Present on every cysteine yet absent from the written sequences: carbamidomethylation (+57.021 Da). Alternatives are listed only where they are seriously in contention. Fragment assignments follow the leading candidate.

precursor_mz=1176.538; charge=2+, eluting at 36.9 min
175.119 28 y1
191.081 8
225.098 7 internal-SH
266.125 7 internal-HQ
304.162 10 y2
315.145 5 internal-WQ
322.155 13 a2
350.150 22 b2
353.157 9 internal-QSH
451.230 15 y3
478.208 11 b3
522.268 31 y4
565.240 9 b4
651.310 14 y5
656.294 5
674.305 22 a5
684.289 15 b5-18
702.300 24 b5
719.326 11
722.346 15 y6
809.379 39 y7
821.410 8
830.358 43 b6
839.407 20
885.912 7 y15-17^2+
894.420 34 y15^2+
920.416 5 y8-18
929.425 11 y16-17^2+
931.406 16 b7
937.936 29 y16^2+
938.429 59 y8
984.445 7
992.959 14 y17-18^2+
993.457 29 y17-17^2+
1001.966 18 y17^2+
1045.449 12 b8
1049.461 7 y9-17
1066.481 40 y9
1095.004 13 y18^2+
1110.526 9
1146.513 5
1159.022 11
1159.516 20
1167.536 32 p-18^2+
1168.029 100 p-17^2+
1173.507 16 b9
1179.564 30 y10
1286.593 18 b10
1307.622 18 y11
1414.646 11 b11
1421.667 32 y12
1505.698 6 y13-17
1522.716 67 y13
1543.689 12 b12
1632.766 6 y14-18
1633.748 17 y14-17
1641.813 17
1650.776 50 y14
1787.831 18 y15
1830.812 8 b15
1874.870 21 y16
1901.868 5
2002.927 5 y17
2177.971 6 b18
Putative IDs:
1) YWQSHQTNQLQESAEAFER (99%)
Molecular formula: C102H146N30O35 | Calculated monoisotopic mass: 2351.0567 Da | Cleavages seen: 18 of 18 | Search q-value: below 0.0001 | Protein match: Ancillary SecYEG translocon subunit (GPY51_03070, A0A6L9JME0) | Protein's organism: Photorhabdus laumondii | Residues whose order the peaks leave open: none

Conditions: organism=Photorhabdus laumondii. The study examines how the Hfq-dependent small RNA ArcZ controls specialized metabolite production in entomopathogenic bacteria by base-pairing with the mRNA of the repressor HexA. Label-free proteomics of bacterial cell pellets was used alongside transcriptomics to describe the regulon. Enzymatic digestion was performed using trypsin. Tandem mass spectra were obtained on Q Exactive.